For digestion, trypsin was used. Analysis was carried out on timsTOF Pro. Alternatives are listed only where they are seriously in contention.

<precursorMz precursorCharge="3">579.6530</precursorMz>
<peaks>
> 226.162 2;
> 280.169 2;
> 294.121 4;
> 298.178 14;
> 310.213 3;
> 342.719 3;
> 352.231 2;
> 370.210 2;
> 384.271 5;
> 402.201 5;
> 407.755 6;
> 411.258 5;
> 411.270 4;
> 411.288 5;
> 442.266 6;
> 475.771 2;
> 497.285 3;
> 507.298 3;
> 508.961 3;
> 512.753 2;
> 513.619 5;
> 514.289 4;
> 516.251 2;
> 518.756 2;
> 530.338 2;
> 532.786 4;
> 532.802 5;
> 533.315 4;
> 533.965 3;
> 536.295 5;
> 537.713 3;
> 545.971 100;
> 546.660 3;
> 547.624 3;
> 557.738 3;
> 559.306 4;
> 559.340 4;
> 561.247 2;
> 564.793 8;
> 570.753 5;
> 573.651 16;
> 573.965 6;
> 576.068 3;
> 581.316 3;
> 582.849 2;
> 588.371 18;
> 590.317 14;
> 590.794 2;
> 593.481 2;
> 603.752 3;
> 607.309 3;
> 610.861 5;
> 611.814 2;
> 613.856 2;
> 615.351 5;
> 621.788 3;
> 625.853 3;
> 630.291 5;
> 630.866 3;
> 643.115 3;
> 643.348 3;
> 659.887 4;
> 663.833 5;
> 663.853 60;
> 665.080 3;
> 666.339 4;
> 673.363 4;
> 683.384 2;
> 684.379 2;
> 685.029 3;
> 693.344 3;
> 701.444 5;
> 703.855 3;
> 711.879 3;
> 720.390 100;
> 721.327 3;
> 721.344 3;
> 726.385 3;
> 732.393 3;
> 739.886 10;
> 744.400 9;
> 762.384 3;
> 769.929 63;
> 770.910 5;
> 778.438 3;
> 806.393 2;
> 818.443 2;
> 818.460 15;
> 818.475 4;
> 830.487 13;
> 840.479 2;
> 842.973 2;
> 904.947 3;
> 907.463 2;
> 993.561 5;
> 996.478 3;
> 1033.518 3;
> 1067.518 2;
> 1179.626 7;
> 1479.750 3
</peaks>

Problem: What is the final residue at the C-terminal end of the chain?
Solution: That is lysine (K).

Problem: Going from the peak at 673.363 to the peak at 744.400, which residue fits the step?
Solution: Subtraction gives 71.037, which matches the residue mass of alanine (A) (71.037).

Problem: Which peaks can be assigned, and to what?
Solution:
ion	m/z
y5	588.371
y6	701.444
y7	830.487
y8	993.561
y8 2+	497.285
y9 2+	532.802
y10	1179.626
y10 2+	590.317
y11 2+	663.853
y12 2+	720.390
y13 2+	769.929
y13 3+	513.619
y14 2+	818.460
y14 3+	545.971
b3	298.178
b4	411.258
b6	673.363
b7	744.400
b8	907.463
b12 2+	703.855
y4-H2O	442.266
y6-NH3 2+	342.719
y10-H2O 2+	581.316
y12-NH3 2+	711.879
b3-H2O	280.169
b7-H2O	726.385
prec-H2O 3+	573.651
int. PVL	310.213
int. PVLFDA	643.348

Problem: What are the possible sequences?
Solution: TPVLFDAYEIKEAIK
Probability correct: 0.99
Other possibilities: none in contention